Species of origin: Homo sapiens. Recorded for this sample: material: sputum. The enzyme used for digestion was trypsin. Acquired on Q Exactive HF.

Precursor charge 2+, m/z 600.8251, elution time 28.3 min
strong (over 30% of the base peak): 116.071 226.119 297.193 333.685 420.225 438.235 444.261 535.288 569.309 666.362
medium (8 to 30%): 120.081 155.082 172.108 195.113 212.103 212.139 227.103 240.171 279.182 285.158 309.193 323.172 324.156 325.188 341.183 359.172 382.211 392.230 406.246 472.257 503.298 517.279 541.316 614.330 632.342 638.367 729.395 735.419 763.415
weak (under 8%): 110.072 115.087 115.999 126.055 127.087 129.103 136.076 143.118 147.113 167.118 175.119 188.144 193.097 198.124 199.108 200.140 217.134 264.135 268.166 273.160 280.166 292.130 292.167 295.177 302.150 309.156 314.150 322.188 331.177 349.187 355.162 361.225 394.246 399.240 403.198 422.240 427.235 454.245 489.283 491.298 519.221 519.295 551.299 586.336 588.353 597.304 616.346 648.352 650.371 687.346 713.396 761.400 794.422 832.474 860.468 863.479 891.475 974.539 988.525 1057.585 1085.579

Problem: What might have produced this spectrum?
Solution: GPGIFPPPPPQP
Reliability: 98%

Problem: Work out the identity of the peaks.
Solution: y_1 at 116.071; y_3 at 341.183; y_4 at 438.235; y_5 at 535.288; y_6 at 632.342; y_7 at 729.395; b_2 at 155.082; b_3 at 212.103; b_4 at 325.188; b_5 at 472.257; b_6 at 569.309; b_7 at 666.362; b_8 at 763.415; b_9 at 860.468; b_11 at 1085.579; y_2-H2O at 226.119; y_2-NH3 at 227.103; y_3-H2O at 323.172; y_3-NH3 at 324.156; y_4-H2O at 420.225; b_5-H2O at 454.245; b_6-H2O at 551.299; b_7-H2O at 648.352; a_2 at 127.087; a_4 at 297.193; a_5 at 444.261; a_6 at 541.316; a_7 at 638.367; a_8 at 735.419; a_9 at 832.474; a_11 at 1057.585; internal PP-CO at 167.118; internal PP at 195.113; internal PGI at 268.166; internal PPP at 292.167; internal PPPPQ at 517.279; internal PPPPPQ at 614.330; Imm-F at 120.081

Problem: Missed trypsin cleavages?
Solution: Missed sites: 0.

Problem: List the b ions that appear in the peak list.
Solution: b2, b3, b4, b5, b6, b7, b8, b9 and b11.